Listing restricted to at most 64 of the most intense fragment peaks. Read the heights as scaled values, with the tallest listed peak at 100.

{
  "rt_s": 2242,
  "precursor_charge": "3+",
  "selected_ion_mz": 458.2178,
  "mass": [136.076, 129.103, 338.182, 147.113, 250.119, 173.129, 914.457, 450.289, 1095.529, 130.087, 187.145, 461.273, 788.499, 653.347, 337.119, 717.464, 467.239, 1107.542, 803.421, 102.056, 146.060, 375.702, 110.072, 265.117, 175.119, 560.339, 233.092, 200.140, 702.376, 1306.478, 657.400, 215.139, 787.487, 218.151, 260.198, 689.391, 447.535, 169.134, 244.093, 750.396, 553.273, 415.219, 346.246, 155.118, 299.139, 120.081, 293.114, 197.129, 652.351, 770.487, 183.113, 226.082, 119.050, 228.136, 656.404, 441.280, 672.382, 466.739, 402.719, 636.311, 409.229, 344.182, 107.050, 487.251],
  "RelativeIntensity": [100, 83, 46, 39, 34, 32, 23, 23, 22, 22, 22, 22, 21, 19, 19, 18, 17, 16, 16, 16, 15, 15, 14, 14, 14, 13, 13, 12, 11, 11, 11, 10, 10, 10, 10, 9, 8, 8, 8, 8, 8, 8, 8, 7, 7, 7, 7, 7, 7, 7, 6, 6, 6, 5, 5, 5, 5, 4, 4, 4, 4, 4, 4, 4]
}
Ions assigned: 147.113: y1 +K; 218.151: y2 +A; 346.246: y3 +K; 461.273: y4 +D; 560.339: y5 +V; 689.391: y6 +E; 803.421: y7 +N; 466.739: y8²⁺ +E; 1095.529: y9 +Y; 129.103: y1-H2O; 130.087: y1-NH3; 200.140: y2-H2O; 914.457: y8-H2O; 250.119: a2; 102.056: imm E; 136.076: imm Y
Peptide: NYYENEVDKAK
Posterior probability: 99%
Molecular formula: C60H89N15O22; Calculated mass: 1371.6307 Da; Matched intensity: 45%; Backbone bonds with an ion: 9 of 10; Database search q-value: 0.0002; Precursor neutral mass: 1371.632 Da

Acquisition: The origin of the sample is Drosophila melanogaster. The sample: strain: w1118; material: sperm from seminal vesicles; time: 7 days old; medium: cornmeal medium. The peptides result from digestion with trypsin. Analysis was carried out on Q Exactive.